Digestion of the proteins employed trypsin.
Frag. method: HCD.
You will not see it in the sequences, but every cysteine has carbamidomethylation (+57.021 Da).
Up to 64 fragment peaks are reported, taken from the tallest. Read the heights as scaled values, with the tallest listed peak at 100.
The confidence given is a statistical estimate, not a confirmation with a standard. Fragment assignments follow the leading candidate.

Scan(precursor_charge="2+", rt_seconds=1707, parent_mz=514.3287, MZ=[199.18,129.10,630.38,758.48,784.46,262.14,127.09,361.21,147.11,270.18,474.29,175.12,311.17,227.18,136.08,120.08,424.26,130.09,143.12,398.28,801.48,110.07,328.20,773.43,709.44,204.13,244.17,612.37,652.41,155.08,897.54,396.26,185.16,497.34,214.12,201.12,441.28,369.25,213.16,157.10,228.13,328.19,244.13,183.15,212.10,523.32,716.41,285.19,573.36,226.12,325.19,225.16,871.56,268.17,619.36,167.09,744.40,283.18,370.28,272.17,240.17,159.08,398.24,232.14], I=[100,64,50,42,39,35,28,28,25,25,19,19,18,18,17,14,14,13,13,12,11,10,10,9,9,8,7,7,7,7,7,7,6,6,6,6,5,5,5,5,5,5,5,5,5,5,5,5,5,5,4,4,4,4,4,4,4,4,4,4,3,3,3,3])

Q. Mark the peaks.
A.
129.10,a1
130.09,y1-NH3
147.11,y1
157.10,b1
185.16,internal-VI-CO
213.16,internal-VI
244.13,y2-H2O
262.14,y2
270.18,b2
285.19,internal-KGV
328.19,internal-IVD
361.21,y3
369.25,internal-GVIV
370.28,a3
398.28,b3
474.29,y4
573.36,y5
612.37,y6-H2O
630.38,y6
758.48,y7
871.56,y8

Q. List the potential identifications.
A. [Carbamyl]-LIKGVIVDK (99%)

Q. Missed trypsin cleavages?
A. 1 missed: after K3.

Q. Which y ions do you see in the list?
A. y1, y2, y3, y4, y5, y6, y7 and y8.

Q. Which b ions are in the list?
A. b1, b2 and b3.

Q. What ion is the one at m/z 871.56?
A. m/z 871.56 is due to y8, that is, the last 8 residues (IKGVIVDK), charge 1+.